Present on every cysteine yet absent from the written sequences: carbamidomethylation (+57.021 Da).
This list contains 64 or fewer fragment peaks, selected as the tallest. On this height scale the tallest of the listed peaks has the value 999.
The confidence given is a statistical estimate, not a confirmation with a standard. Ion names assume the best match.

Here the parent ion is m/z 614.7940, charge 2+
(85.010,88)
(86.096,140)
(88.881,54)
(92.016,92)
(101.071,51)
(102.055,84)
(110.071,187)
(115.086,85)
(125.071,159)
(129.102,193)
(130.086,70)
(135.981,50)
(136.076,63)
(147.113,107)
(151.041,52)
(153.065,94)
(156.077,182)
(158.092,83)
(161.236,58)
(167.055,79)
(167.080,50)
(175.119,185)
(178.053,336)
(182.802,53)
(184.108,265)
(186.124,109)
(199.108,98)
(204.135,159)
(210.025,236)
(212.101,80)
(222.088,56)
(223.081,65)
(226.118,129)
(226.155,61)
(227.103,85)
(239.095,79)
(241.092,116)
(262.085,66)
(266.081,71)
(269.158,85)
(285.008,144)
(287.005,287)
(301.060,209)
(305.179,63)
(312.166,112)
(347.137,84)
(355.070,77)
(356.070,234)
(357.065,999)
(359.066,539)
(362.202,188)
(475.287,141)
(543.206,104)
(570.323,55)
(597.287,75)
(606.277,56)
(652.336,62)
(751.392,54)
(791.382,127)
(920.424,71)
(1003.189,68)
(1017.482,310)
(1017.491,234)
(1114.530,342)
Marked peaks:
y1 +K	147.113
y2 +G	204.135
y3 +T	305.179
y4 +G	362.202
y5 +I	475.287
y8 +NSD	791.382
y9 +E	920.424
y10 +P	1017.482
y11 +P	1114.530
b2 +NP	212.101
y1-18	129.102
y1-17	130.086
y2-18	186.124
a2	184.108
prec-17^2	606.277
immonium L/I	86.096
immonium E	102.055
Candidate sequences:
  NPPENSDIGTGK: high
Mods: none; Formula: C50H81N15O21; Calculated mass: 1227.5731 Da; Matched intensity: 28%; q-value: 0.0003; Source protein: Eukaryotic translation initiation factor 5 (Eif5, P59325); Protein positions: 144-155; Residues the ladder does not order: N5-D7

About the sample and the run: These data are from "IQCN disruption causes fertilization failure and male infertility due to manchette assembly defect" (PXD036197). The sample comes from Mus musculus. Conditions of this sample: strain: C57BL/6J; material: testis; time: 8 weeks of age; extract: calmodulin immunoprecipitation eluate. Proteins were proteolysed with trypsin. The instrument was Q Exactive HF. Where isotope peaks gave a fragment's charge, it was converted to its singly charged m/z.